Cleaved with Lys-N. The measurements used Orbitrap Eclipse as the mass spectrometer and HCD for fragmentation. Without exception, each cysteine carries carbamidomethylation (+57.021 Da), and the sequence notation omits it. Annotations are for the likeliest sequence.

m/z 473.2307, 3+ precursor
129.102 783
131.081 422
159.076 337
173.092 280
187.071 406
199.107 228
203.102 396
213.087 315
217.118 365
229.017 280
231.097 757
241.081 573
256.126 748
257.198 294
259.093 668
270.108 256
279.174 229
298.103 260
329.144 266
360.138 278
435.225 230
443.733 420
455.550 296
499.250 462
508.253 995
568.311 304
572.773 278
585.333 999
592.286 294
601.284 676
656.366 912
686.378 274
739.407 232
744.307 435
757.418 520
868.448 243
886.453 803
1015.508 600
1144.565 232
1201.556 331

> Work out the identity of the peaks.
217.12 y2, 257.20 b2, 129.10 b2²⁺, 585.33 b6, 656.37 b7, 757.42 b8, 886.45 b9, 443.73 b9²⁺, 1015.51 b10, 508.25 b10²⁺, 572.77 b11²⁺, 1201.56 b12, 601.28 b12²⁺, 199.11 y2-H2O, 256.13 y3-H2O, 744.31 y7-H2O, 568.31 b6-NH3, 739.41 b8-H2O, 868.45 b9-H2O, 435.23 b9-NH3²⁺, 499.25 b10-H2O²⁺, 592.29 b12-H2O²⁺, 131.08 internal GT-CO, 159.08 internal GT, 173.09 internal AT, 187.07 internal EG, 203.10 internal TE-CO, 213.09 internal TE-H2O, 231.10 internal TE, 241.08 internal EE-H2O, 259.09 internal EE, 329.14 internal AEGA, 360.14 internal TEE

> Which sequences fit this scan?
KKAEGAATEEEGTP (confidence 99%)

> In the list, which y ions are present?
y2.